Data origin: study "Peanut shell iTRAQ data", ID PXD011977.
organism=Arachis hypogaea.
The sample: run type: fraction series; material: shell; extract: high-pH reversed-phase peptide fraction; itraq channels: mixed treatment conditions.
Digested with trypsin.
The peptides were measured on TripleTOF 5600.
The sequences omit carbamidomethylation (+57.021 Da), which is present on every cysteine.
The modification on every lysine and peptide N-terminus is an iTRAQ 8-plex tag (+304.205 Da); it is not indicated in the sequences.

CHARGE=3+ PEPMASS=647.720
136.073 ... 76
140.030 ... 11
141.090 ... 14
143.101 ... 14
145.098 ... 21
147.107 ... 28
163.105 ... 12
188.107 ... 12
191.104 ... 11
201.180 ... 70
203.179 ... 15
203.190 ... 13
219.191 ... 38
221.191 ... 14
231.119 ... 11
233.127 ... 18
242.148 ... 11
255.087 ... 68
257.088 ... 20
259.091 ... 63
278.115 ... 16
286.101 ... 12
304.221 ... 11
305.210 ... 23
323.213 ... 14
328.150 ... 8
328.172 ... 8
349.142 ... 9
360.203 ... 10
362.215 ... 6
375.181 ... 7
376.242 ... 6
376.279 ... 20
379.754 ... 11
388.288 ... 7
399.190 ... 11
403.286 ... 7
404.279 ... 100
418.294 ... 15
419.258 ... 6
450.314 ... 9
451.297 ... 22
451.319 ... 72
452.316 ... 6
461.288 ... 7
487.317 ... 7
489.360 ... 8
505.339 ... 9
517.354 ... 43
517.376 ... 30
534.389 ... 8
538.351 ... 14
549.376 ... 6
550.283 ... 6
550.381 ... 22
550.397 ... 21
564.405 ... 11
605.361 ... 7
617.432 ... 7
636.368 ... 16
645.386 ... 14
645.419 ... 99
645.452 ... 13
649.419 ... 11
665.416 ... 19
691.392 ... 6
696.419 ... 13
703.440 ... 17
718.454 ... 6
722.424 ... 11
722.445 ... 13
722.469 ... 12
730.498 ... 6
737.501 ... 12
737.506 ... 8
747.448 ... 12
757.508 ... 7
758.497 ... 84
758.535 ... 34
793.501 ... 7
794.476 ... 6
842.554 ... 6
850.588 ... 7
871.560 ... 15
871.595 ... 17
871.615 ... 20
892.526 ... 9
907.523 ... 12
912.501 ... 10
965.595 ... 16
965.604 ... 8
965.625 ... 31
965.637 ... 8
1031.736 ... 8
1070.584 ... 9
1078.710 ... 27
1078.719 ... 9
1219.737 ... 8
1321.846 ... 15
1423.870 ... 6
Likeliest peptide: VIQLIYNAGDVK
Estimated confidence: secure, 99%
Mods: only the fixed ones | Formula: C75[13C]14H149N21[15N]2O24 | Calculated mass: 1940.1556 Da | Share of listed intensity explained: 30% | Bonds covered: 9 of 11 | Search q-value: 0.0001 | Stretches of unproven order: I2-Q3, N7-A8
Ions assigned: y1 (451.319) | y2 (550.381) | y3 (665.416) | y4 (722.445) | y6 (907.523) | y7 (1070.584) | b1 (404.279) | b3 (645.419) | b4 (758.497) | b5 (871.595) | b8 (1219.737) | a2 (489.360) | a3 (617.432) | Y immonium (136.073)